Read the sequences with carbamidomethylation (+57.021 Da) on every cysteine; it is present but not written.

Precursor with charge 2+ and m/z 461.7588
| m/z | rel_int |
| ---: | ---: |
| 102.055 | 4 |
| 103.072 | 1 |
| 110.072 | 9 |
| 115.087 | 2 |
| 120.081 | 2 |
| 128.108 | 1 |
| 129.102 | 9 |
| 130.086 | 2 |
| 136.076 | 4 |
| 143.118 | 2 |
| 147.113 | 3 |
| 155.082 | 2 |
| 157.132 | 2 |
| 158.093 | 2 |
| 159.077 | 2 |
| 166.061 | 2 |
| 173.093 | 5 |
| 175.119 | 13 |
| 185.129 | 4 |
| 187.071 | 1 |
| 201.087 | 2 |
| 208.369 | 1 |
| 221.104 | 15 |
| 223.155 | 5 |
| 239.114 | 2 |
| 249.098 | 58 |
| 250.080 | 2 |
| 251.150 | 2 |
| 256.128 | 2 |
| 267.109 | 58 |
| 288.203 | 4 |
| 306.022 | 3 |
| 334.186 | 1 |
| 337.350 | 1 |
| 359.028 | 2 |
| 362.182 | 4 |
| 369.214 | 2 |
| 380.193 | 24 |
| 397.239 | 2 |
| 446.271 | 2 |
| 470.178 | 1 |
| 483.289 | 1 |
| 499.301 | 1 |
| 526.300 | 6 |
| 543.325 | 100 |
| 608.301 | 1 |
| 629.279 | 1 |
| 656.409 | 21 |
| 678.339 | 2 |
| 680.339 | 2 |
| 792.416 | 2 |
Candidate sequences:
1) EHIPGTLR 99%
Modifications: none
Monoisotopic mass: 921.5032 Da
Cleavages seen: 6 of 7
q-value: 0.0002
Species: Homo sapiens
Neutral mass: 921.503 Da
Stretches of unproven order: G5-T6
Fragment annotation: 543.325 [y5], 249.098 [b2-H2O], 267.109 [b2], 380.193 [b3], 656.409 [y6], 175.119 [y1], 110.072 [immonium H], 526.300 [y5-NH3], 223.155 [int. HI-CO], 362.182 [b3-H2O], 102.055 [a1], 288.203 [y2], 251.150 [int. HI], 155.082 [int. PG], 159.077 [int. GT], 256.128 [int. PGT], 239.114 [a2], 446.271 [y4], 369.214 [int. IPGT], 397.239 [y7++], 158.093 [y1-NH3]

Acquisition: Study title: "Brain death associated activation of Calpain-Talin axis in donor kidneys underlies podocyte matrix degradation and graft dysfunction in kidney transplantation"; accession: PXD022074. Sample organism: Homo sapiens. Sample details: run type: fraction series; material: kidney cortex biopsy, pooled; fraction: gel slice 13. The peptides result from digestion with trypsin. Tandem mass spectra were obtained on Q Exactive HF.